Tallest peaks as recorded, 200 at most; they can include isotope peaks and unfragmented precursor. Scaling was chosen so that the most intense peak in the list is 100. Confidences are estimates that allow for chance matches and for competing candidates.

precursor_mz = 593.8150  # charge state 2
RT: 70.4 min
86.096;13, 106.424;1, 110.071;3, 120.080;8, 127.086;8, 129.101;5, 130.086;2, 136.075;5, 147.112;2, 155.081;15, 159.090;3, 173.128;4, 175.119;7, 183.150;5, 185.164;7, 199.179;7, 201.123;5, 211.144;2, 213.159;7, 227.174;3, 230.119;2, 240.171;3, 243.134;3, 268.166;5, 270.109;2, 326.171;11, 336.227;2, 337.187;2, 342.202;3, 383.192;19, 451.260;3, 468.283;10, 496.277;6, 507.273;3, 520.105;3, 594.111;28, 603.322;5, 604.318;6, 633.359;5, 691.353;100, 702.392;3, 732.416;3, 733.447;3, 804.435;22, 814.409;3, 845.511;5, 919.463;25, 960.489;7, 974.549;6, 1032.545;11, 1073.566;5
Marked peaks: 175.119 y1 | 691.353 y6 | 804.435 y7 | 919.463 y8 | 1032.545 y9 | 155.081 b2 | 268.166 b3 | 383.192 b4 | 496.277 b5 | 127.086 a2 | 240.171 a3 | 468.283 a5 | 183.150 int(PL-28) | 211.144 int(PL) | 326.171 int(PLD) | 342.202 int(LDL) | 86.096 L/I immonium | 120.080 F immonium
Interpretation: GPLDLPSGFQR
Reliability: near certain
Mods: none
Molecular formula: C53H83N15O16
Calculated mass: 1185.6142 Da
Share of listed intensity explained: 64%
Cleavages seen: 5 of 10
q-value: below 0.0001
Order not fixed by the main ion series: G1-P2, P6-Q10

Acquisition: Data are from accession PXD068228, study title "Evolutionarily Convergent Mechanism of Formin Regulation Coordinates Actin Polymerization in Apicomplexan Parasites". The sample originates from Toxoplasma gondii ME49. The sample: strain: ME49; extract: in-gel tryptic digest. Digestion of the proteins employed trypsin. Instrument used: Orbitrap Eclipse.